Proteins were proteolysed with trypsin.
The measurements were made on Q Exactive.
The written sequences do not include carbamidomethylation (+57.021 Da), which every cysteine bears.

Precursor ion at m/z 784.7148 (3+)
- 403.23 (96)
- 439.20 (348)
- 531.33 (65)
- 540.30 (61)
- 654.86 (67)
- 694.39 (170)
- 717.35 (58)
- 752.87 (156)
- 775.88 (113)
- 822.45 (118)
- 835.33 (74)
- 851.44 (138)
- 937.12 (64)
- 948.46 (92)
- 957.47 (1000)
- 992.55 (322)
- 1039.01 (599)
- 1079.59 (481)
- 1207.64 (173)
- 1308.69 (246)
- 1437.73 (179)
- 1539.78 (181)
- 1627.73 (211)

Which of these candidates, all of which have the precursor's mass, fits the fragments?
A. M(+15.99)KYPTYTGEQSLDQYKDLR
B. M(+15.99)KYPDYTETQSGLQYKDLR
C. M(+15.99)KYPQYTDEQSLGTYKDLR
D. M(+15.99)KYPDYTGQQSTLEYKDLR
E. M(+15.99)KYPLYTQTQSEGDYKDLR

It is B, M(+15.99)KYPDYTETQSGLQYKDLR.

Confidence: 99%
Ions assigned: 403.23 [y3]; 439.20 [b3]; 531.33 [y4]; 540.30 [y9²⁺]; 654.86 [y11²⁺]; 694.39 [y5]; 822.45 [y6]; 851.44 [y14²⁺]; 948.46 [y16-H2O²⁺]; 957.47 [y16²⁺]; 992.55 [y8]; 1039.01 [y17²⁺]; 1079.59 [y9]; 1207.64 [y10]; 1308.69 [y11]; 1437.73 [y12]